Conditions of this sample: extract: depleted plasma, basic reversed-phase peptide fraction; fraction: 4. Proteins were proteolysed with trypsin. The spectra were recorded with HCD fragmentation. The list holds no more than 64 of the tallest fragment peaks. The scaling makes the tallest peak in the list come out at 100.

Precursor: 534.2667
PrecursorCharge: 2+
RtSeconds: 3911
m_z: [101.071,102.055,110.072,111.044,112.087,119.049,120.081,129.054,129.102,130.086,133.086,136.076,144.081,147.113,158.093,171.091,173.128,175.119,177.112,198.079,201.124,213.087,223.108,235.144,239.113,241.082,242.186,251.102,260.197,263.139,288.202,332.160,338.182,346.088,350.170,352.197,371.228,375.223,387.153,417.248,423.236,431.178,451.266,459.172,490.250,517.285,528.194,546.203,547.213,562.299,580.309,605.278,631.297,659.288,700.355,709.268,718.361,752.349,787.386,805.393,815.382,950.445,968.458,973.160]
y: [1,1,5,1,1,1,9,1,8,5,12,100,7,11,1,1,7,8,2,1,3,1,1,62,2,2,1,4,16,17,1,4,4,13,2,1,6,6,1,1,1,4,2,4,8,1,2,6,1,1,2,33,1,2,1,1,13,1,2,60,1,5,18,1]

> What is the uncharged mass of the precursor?
Computed: 1066.519 Da. Method: (m/z − 1.00728) × 2.

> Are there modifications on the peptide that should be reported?
Yes, deamidation on N5.

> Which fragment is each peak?
129.102: y1-H2O | 130.086: y1-NH3 | 136.076: imm Y | 147.113: y1 | 173.128: int(SL-CO) | 201.124: int(SL) | 223.108: int(YS-CO) | 235.144: a2 | 242.186: y2-H2O | 251.102: int(YS) | 260.197: y2 | 263.139: b2 | 332.160: b3-H2O | 346.088: int(N(deam)DD) | 350.170: b3 | 375.223: y3 | 431.178: int(SLN(deam)D) | 459.172: int(LN(deam)DD) | 490.250: y4 | 605.278: y5 | 700.355: y6-H2O | 718.361: y6 | 787.386: y7-H2O | 805.393: y7 | 950.445: y8-H2O | 968.458: y8

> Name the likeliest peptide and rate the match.
VYSLN(deam)DDLK (confidence 0.99)

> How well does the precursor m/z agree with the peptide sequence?
The calculated m/z is 534.2664, so the error is +0.6 ppm.